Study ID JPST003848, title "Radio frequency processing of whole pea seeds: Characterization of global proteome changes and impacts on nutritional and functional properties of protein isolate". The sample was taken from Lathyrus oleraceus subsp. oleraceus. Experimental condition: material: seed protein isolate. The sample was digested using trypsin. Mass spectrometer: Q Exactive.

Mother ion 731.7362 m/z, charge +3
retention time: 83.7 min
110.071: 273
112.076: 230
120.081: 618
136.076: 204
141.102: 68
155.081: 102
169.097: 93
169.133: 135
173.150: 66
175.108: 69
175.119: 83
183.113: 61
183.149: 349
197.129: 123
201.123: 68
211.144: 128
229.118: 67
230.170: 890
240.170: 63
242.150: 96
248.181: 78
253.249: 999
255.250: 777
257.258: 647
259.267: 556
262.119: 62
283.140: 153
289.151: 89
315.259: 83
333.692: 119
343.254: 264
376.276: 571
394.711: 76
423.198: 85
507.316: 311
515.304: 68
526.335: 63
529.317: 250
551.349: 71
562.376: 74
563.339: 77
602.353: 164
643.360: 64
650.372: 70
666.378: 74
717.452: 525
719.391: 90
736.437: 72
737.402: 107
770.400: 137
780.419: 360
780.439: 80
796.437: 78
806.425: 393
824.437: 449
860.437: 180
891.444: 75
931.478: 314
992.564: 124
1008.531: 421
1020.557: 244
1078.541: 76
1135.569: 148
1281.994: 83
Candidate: [+229.1629]-LMQEEAFGPIMPIMK[+229.1629]
Reliability: 99%
Lower-ranked matches: none in contention
Mass error: +2.5 ppm; Share of listed intensity explained: 30%; Bond coverage: 9 of 14; Taxon: Pisum sativum; Precursor neutral mass: 2192.187 Da
Fragment assignments: 230.17 [intact tag], 120.08 [imm. F], 376.28 [y1], 717.45 [y4], 931.48 [b6], 507.32 [y2], 343.25 [b1], 860.44 [b5], 602.35 [b3], 1135.57 [b8], 315.26 [a1], 1078.54 [b7]